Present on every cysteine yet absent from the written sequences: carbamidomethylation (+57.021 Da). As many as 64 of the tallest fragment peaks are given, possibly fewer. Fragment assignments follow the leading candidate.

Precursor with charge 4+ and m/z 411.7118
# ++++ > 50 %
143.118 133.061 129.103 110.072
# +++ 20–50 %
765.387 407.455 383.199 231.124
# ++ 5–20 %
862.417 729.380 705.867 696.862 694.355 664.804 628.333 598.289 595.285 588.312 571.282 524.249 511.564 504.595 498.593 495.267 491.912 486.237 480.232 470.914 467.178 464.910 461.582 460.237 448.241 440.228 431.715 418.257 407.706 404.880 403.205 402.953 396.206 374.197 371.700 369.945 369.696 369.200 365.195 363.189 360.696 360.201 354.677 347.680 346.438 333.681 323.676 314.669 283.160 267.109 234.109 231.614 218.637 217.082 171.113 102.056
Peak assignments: 133.061 y1 +N; 234.109 y2 +T; 588.312 y5 +RPT; 363.189 y6++ +H; 440.228 y8++ +PG; 491.912 y13+++; 171.113 b2 +GI; 218.637 b4++ +KH; 283.160 b5++ +E; 694.355 b6 +E; 347.680 b6++; 765.387 b7 +A; 383.199 b7++; 460.237 b9++ +PG; 404.880 b11+++ +HR; 705.867 b13++ +PT; 470.914 b13+++; 504.595 b14+++ +T; 217.082 y2-NH3; 571.282 y5-NH3; 354.677 y6-NH3++; 862.417 y8-NH3; 431.715 y8-NH3++; 664.804 y12-NH3++; 418.257 b4-H2O; 374.197 b7-H2O++; 696.862 b13-H2O++; 143.118 a2; 407.455 parent-NH3++++; 267.109 internal-HE; 448.241 internal-PGHR; 524.249 internal-KHEE; 102.056 E immonium; 110.072 H immonium; 407.706 parent-NH3++++ M+1
Candidate: GIKHEEAPGHRPTTN (99%)
Modifications: none
Share of listed intensity explained: 66%
Bonds covered: 10 of 14
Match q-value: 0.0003
Source protein: Cysteine and glycine-rich protein 1 (CSRP1, P21291)
Protein positions: 89-103
Protein's organism: Homo sapiens
Cleavage: one end was not made by the enzyme

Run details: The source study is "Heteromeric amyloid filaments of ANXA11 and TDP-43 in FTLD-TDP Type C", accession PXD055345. Sample origin: Homo sapiens. Proteins were digested with chymotrypsin. Instrument used: Q Exactive Plus. Fragmentation used: HCD.